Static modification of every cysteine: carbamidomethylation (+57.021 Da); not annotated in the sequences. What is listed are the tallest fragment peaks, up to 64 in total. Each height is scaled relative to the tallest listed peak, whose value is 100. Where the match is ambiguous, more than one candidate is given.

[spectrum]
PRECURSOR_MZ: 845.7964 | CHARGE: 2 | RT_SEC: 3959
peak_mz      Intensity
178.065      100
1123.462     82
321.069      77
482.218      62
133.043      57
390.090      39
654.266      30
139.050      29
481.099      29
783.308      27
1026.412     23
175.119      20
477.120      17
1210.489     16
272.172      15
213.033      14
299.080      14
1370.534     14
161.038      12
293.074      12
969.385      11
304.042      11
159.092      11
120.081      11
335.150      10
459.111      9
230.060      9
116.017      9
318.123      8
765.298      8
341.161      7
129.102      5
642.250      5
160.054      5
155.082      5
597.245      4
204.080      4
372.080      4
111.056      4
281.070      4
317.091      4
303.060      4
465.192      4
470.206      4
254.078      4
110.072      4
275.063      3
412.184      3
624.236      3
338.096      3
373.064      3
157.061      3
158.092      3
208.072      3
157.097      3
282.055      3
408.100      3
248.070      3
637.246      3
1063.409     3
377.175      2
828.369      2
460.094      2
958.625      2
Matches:
- CCCSPGWEGDFCR	0.99
Modifications: only the fixed ones
Molecular formula: C67H95N21O23S4
Calculated monoisotopic mass: 1689.5793 Da
Precursor mass error: -0.6 ppm
Organism: Homo sapiens
Neutral mass: 1689.578 Da
Residues the ladder does not order: none
Assigned peaks: Imm-F = 120.081, a1 = 133.043, internal PG = 155.082, y1-NH3 = 158.092, Imm-W = 159.092, y1 = 175.119, internal CS-H2O = 230.060, internal CS = 248.070, a2 = 293.074, b2-H2O = 303.060, y2-NH3 = 318.123, b2 = 321.069, y2 = 335.150, internal PGW = 341.161, internal CCS-H2O = 390.090, internal CCS = 408.100, y3-NH3 = 465.192, internal PGWE = 470.206, b3 = 481.099, y3 = 482.218, y4 = 597.245, y5-NH3 = 637.246, internal PGWEGD = 642.250, y5 = 654.266, y6-H2O = 765.298, y6 = 783.308, y7 = 969.385, y8 = 1026.412, y9 = 1123.462, y10 = 1210.489, y11 = 1370.534

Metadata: organism=Homo sapiens. The sample: strain: HUVEC (primary human umbilical vein endothelial cells); material: endothelial cells; extract: cytoplasmic protein fraction; treatment: untreated control; method: Q Exactive, data-dependent acquisition, label-free. Protease: trypsin. Note that fragmentation was by HCD.